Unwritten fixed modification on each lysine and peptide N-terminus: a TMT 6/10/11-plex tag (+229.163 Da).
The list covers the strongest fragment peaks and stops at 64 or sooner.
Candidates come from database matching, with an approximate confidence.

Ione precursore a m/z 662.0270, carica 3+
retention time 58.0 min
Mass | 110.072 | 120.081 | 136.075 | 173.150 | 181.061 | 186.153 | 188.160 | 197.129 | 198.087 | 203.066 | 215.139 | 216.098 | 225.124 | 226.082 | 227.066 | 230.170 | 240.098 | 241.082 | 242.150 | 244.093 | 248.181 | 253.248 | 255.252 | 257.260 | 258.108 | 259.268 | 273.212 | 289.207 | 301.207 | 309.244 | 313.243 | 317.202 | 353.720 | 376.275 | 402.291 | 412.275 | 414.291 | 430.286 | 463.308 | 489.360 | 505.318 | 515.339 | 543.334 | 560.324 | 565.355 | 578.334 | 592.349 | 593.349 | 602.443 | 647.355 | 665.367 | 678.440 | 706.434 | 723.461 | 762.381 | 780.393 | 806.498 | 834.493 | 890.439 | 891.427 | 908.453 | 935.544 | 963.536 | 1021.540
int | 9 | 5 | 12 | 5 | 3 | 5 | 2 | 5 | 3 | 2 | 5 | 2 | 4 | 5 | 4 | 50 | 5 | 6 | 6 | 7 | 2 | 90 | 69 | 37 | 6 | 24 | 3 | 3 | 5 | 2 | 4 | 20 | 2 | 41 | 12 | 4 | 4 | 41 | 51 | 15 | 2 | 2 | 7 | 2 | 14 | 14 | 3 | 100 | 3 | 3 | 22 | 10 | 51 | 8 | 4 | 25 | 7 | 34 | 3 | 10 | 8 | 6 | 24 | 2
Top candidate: SIYLQELQDSDSK
Reliability: 99%
Also possible: nothing close
PTMs: only the fixed ones; Elemental formula: C81[13C]8H144N18[15N]2O30; Error: +1.3 ppm; Explained intensity: 64%; Bonds covered: 12 of 12; From protein: Uncharacterized protein (KIW84_057455, A0A9D4X3C7); Location: 217-229; Species: Pisum sativum; Order not shown by the fragments: none
Marked peaks:
- 593.349: b3
- 463.308: y2
- 706.434: b4
- 230.170: whole tag
- 376.275: y1
- 430.286: b2
- 834.493: b5
- 780.393: y5
- 963.536: b6
- 665.367: y4
- 317.202: b1
- 565.355: a3
- 578.334: y3
- 402.291: a2
- 136.075: immonium Y
- 678.440: a4
- 891.427: y6-NH3
- 908.453: y6
- 806.498: a5
- 244.093: internal-QD
- 935.544: a6
- 258.108: internal-QE
- 242.150: internal-LQ
- 240.098: internal-QE-H2O
- 412.275: b2-H2O
- 762.381: y5-H2O
- 289.207: a1
- 647.355: y4-H2O
- 890.439: y6-H2O
- 203.066: internal-DS
- 560.324: y3-H2O
- 216.098: internal-QD-CO
- 1021.540: y7

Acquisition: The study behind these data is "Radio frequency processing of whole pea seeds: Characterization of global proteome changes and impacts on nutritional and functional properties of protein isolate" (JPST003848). The sample comes from Lathyrus oleraceus subsp. oleraceus. Proteins were subjected to digestion with trypsin. The instrument in this experiment was Q Exactive.